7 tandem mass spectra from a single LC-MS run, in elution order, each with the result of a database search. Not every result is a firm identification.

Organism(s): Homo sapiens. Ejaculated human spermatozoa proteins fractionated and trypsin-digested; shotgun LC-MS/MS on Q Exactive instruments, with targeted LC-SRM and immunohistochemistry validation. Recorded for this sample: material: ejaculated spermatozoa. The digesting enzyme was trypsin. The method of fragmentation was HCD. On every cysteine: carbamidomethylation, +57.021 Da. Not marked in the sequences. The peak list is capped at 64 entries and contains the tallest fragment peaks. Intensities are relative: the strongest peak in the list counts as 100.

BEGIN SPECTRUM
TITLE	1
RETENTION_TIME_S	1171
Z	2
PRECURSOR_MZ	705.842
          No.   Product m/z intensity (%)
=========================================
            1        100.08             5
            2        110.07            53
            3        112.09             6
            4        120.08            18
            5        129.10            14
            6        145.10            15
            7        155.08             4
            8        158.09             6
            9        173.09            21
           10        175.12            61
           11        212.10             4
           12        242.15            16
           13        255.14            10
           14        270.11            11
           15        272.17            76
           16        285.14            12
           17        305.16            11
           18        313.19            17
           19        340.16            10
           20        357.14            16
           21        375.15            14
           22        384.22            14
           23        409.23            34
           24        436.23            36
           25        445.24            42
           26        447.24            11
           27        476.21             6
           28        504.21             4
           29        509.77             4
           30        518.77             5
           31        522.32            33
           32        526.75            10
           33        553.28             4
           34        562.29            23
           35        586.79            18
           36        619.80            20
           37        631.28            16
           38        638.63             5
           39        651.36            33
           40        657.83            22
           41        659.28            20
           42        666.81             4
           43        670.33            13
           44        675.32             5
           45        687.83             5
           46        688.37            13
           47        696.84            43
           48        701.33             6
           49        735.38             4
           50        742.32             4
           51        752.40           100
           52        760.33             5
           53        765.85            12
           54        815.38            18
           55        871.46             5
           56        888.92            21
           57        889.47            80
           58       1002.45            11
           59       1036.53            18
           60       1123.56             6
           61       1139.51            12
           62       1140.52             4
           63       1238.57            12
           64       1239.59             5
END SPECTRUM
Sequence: ATDSFHTELHPR
Estimated probability: 99%
Also possible: n/a
Fragment matches: 110.07 immonium H; 112.09 immonium R-NH3; 120.08 immonium F; 145.10 a2; 155.08 b2-H2O; 158.09 y1-NH3; 173.09 b2; 175.12 y1; 255.14 y2-NH3; 270.11 b3-H2O; 272.17 y2; 285.14 int FH; 357.14 b4-H2O; 375.15 b4; 409.23 y3; 436.23 y7-H2O(2+); 445.24 y7(2+); 504.21 b5-H2O; 509.77 y8-H2O(2+); 518.77 y8(2+); 522.32 y4; 553.28 y9-H2O(2+); 562.29 y9(2+); 619.80 y10(2+); 631.28 a6; 651.36 y5; 659.28 b6; 670.33 y11(2+); 696.84 prec-H2O(2+); 735.38 y6-NH3; 742.32 b7-H2O; 752.40 y6; 760.33 b7; 871.46 y7-H2O; 889.47 y7; 1002.45 b9; 1036.53 y8; 1123.56 y9; 1139.51 b10

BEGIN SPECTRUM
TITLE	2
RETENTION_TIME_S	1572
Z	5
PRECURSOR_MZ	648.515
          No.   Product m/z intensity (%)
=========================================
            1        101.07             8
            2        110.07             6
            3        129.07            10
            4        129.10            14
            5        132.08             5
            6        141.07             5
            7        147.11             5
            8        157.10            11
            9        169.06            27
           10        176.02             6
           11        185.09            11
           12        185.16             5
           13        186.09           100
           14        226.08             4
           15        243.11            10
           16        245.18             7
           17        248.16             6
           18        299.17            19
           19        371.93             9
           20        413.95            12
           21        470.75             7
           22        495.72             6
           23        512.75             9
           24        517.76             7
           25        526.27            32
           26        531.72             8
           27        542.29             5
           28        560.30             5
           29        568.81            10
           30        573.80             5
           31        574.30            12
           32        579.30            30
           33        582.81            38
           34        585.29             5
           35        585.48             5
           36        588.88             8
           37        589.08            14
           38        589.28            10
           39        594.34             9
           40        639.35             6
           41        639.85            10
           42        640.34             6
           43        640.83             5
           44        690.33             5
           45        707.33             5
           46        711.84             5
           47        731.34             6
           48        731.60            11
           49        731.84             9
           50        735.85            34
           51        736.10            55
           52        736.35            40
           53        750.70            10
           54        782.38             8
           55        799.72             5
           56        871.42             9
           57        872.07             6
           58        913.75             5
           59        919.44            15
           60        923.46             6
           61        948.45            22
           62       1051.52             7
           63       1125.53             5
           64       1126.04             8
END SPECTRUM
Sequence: GQLPSGSSQFPHGQKGQ(+0.98)HYFGQKDQQHTK
Estimated probability: 35%
Also possible: GQLPSGSSQFPHGQ(+0.98)KGQHYFGQKDQQHTK 30%; GQLPSGSSQ(+0.98)FPHGQKGQHYFGQKDQQHTK 15%; anything else 20%
Same sequence; the site is what is uncertain.
Fragment matches, taking the likeliest candidate: 101.07 immonium Q; 110.07 immonium H; 129.10 y1-H2O; 147.11 y1; 169.06 b2-NH3; 186.09 b2; 248.16 y2; 299.17 b3; 526.27 y9-H2O(2+); 588.88 y26(5+); 589.08 y26(5+) isotope; 589.28 y26(5+) 2nd isotope; 690.33 y11(2+); 750.70 y19(3+); 799.72 y20(3+); 871.42 y22(3+); 919.44 y24(3+); 948.45 y25(3+); 1051.52 y9-H2O; 1125.53 y19(2+); 1126.04 y19(2+) isotope

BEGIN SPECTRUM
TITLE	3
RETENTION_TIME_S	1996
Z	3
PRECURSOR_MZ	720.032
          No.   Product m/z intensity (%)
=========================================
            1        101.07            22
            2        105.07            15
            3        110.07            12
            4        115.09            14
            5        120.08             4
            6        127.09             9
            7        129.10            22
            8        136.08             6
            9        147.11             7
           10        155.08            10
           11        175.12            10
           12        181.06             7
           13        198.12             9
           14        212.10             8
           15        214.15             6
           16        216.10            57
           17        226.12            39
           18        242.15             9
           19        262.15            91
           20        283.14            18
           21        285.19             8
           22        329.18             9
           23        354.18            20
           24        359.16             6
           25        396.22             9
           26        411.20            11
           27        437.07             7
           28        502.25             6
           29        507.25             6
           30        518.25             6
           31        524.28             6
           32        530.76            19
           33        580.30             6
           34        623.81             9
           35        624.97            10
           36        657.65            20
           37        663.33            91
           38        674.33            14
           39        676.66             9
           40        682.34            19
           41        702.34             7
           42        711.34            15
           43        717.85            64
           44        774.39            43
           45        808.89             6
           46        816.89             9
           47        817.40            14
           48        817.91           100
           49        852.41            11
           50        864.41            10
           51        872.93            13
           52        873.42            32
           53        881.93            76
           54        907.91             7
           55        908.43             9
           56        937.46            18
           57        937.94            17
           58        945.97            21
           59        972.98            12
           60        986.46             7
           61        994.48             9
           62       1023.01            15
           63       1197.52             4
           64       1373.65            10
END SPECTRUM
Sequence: IGPQQSISTSVGPSASQRN(+0.98)SR
Estimated probability: 95%
Also possible: n/a
Fragment matches: 101.07 immonium Q; 127.09 int GP-CO; 155.08 int GP; 175.12 y1; 198.12 int PQ-CO; 216.10 int QS; 226.12 int PQ; 262.15 y2; 283.14 int GPQ; 329.18 int QSI; 354.18 int PQQ; 359.16 y3-H2O; 396.22 b4; 411.20 int GPQQ; 502.25 y9(2+); 507.25 b5-NH3; 524.28 b5; 530.76 y10(2+); 623.81 y12(2+); 663.33 y19(3+); 674.33 y13(2+); 682.34 y20(3+); 717.85 y14(2+); 774.39 y15(2+); 808.89 y16-H2O(2+); 817.91 y16(2+); 872.93 y17-H2O(2+); 873.42 y17-NH3(2+); 881.93 y17(2+); 937.46 y18-NH3(2+); 945.97 y18(2+); 986.46 y9-NH3; 994.48 y19(2+); 1023.01 y20(2+)

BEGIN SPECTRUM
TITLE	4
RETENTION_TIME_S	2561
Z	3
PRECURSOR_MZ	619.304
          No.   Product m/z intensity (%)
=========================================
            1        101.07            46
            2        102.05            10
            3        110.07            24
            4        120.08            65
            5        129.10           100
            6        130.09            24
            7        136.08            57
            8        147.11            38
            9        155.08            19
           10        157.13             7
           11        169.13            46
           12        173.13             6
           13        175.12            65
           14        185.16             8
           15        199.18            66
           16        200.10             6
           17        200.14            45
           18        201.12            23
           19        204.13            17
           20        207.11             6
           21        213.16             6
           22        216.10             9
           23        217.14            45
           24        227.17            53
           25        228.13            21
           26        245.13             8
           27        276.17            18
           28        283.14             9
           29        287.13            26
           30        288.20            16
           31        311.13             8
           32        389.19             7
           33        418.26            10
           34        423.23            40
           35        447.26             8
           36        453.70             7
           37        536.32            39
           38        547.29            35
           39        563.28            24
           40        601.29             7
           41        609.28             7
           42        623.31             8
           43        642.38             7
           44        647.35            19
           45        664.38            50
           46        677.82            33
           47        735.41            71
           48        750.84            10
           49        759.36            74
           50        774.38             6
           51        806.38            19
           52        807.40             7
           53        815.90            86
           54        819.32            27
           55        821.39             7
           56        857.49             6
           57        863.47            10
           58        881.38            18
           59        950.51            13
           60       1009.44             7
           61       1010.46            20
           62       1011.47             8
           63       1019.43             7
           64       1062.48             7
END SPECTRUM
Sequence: LMKEEQM(+15.99)SQAQLFTR
Estimated probability: 99%
Also possible: n/a
Fragment matches: 101.07 immonium Q; 102.05 immonium E; 120.08 immonium F; 175.12 y1; 217.14 a2; 245.13 b2; 276.17 y2; 287.13 int SQA; 389.19 int MKE; 423.23 y3; 453.70 b7(2+); 536.32 y4; 647.35 y5-NH3; 664.38 y5; 677.82 y11(2+); 735.41 y6; 806.38 y13(2+); 863.47 y7; 950.51 y8

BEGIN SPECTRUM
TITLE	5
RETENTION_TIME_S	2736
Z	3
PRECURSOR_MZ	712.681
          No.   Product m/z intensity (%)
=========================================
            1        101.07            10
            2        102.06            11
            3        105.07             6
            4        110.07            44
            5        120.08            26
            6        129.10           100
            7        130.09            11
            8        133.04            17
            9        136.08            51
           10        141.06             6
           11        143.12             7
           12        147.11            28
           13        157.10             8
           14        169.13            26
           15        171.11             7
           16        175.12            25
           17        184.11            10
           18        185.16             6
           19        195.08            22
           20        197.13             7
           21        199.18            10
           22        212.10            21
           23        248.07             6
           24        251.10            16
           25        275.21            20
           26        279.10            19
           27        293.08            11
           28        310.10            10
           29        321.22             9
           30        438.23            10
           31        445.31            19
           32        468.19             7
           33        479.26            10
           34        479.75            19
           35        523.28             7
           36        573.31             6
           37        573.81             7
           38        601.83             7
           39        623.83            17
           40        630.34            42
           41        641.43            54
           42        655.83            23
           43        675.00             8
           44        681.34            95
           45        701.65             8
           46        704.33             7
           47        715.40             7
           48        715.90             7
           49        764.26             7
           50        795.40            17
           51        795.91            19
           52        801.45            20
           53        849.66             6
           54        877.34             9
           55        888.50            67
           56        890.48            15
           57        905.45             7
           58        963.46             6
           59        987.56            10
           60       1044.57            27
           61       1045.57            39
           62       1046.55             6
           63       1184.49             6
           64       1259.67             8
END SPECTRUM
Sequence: NPN(+0.98)GYCGLGGTGVSCPVGIKK
Estimated probability: 98%
Also possible: n/a
Fragment matches: 129.10 y1-H2O; 130.09 y1-NH3; 133.04 immonium C(cam); 136.08 immonium Y; 143.12 int GL-CO; 147.11 y1; 157.10 int GV; 169.13 int PV-CO; 171.11 int GL; 184.11 a2; 195.08 b2-NH3; 197.13 int PV; 212.10 b2; 248.07 int SC; 275.21 y2; 310.10 b3-NH3; 321.22 y6(2+); 445.31 y4; 601.83 y12(2+); 630.34 y13(2+); 641.43 y6; 715.40 y15(2+); 715.90 y15(2+) isotope; 764.26 b7; 795.40 y16(2+); 795.91 y16(2+) isotope; 801.45 y7; 877.34 b8; 888.50 y8; 905.45 y18(2+); 987.56 y9; 1044.57 y10; 1259.67 y13

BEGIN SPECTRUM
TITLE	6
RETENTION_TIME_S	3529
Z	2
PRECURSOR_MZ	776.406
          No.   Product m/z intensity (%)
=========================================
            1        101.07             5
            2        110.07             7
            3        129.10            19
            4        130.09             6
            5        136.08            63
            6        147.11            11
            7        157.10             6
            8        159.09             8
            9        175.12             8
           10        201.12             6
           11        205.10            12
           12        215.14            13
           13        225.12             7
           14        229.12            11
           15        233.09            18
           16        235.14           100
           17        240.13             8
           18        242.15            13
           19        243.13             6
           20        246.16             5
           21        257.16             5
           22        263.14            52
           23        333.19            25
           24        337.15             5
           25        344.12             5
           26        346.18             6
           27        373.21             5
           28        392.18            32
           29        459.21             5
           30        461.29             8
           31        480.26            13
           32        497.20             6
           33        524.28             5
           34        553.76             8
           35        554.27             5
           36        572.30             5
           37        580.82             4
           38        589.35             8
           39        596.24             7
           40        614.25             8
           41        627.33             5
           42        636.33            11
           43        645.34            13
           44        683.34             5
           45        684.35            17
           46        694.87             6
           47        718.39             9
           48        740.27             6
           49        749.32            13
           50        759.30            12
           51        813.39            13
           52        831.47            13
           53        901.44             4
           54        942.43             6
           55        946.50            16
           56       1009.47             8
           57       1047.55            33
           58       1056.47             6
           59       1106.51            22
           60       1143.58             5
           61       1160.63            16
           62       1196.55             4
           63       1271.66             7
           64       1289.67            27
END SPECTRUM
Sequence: YVELTDLEQKWK
Estimated probability: 99%
Also possible: n/a
Fragment matches: 101.07 immonium Q; 129.10 y1-H2O; 130.09 y1-NH3; 136.08 immonium Y; 147.11 y1; 159.09 immonium W; 201.12 int VE-CO; 215.14 int LT; 225.12 int EL-H2O; 229.12 int VE; 235.14 a2; 243.13 int EL; 257.16 int QK; 263.14 b2; 333.19 y2; 392.18 b3; 459.21 int ELTD; 461.29 y3; 524.28 y8(2+); 572.30 y9-NH3(2+); 580.82 y9(2+); 589.35 y4; 636.33 y10-H2O(2+); 645.34 y10(2+); 694.87 y11(2+); 718.39 y5; 831.47 y6; 946.50 y7; 1047.55 y8; 1160.63 y9; 1271.66 y10-H2O; 1289.67 y10
Probable co-eluting peptide: TMLTPGPGDYFPEK/2 at m/z 776.87, with 233.09 b2; 346.18 b3; 373.21 y3; 683.34 y5; 1009.47 y9; 1106.51 y10

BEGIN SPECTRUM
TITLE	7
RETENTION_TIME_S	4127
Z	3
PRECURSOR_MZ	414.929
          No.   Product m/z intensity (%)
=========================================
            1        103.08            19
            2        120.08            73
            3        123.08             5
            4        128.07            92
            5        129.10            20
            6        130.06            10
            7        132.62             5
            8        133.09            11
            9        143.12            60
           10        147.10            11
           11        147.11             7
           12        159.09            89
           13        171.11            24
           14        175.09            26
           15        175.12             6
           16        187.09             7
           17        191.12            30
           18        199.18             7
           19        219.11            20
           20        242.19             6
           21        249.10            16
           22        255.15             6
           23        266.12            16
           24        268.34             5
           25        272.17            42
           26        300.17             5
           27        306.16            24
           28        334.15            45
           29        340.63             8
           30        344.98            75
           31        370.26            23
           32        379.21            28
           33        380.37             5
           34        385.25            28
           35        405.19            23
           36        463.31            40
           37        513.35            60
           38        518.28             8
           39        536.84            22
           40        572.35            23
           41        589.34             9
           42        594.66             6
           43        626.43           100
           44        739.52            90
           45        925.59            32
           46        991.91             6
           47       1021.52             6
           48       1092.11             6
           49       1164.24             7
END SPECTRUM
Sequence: VAFWIIKLPR
Estimated probability: 99%
Also possible: n/a
Fragment matches: 120.08 immonium F; 143.12 a2; 159.09 immonium W; 171.11 b2; 175.12 y1; 191.12 int AF-CO; 219.11 int AF; 242.19 int IK; 255.15 y2-NH3; 272.17 y2; 300.17 b3-H2O; 306.16 int FW-CO; 334.15 int FW; 370.26 y6(2+); 385.25 y3; 405.19 int AFW; 463.31 y7(2+); 513.35 y4; 518.28 int AFWI; 536.84 y8(2+); 572.35 y9(2+); 626.43 y5; 739.52 y6; 925.59 y7